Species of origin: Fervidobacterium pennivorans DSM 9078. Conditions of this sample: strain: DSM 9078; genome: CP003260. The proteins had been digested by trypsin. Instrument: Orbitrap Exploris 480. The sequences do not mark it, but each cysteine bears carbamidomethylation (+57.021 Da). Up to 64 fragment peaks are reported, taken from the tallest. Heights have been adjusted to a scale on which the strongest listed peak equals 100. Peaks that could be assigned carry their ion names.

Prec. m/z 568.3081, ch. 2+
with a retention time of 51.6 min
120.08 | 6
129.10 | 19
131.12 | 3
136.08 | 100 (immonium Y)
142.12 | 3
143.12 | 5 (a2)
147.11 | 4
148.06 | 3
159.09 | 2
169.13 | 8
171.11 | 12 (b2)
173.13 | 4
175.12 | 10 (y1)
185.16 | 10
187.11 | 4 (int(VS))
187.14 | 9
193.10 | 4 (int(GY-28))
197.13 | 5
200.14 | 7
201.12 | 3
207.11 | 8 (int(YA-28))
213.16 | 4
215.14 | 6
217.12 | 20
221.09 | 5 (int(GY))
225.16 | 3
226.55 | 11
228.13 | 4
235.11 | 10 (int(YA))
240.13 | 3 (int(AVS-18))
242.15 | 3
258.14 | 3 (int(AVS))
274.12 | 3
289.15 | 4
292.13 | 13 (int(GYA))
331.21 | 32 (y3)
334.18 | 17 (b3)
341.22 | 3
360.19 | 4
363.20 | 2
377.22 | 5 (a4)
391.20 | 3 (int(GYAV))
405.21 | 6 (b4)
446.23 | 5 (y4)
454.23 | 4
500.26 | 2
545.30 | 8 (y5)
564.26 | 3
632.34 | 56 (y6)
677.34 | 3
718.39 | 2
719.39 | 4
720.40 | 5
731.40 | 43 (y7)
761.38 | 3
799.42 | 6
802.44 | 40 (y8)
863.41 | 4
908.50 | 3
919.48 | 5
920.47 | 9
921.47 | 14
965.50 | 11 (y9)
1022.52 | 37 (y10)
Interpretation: IGYAVSVDGVR - confident, 99%
Mods: none; Calculated monoisotopic mass: 1134.6033 Da; Explained intensity: 66%; Bond coverage: 9 of 10; Protein match: Glycosylase (Ferpe_1775, H9UE85); Location: 54-64; Organism: Fervidobacterium pennivorans; Stretches of unproven order: G9-V10